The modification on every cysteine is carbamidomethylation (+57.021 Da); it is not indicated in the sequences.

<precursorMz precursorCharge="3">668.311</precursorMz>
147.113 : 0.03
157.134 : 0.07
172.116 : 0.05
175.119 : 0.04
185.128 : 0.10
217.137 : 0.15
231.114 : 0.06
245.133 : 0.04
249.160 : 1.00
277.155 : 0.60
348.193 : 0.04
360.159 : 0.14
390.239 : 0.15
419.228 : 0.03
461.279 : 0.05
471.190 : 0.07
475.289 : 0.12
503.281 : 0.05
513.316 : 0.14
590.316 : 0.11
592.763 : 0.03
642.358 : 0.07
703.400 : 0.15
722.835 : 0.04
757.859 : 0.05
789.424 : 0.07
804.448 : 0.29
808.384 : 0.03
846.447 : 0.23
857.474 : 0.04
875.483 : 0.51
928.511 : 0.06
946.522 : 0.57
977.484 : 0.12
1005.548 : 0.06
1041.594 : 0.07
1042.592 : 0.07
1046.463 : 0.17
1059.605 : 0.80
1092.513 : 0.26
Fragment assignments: [(147.11, "y(1)"), (1046.46, "y(8)"), (757.86, "y(12) 2+"), (808.38, "y(13) 2+"), (471.19, "b(4)-H2O"), (360.16, "a(3)")]
Leading candidate: (-18.01)-EEFTAFLHPEEFEHMK (prob. 35%)
Measured neutral mass: 2001.911 Da

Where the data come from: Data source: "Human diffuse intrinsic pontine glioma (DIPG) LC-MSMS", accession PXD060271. The sample was obtained from Homo sapiens. Digested with trypsin. Fragmentation by HCD; spectra measured on Q Exactive HF.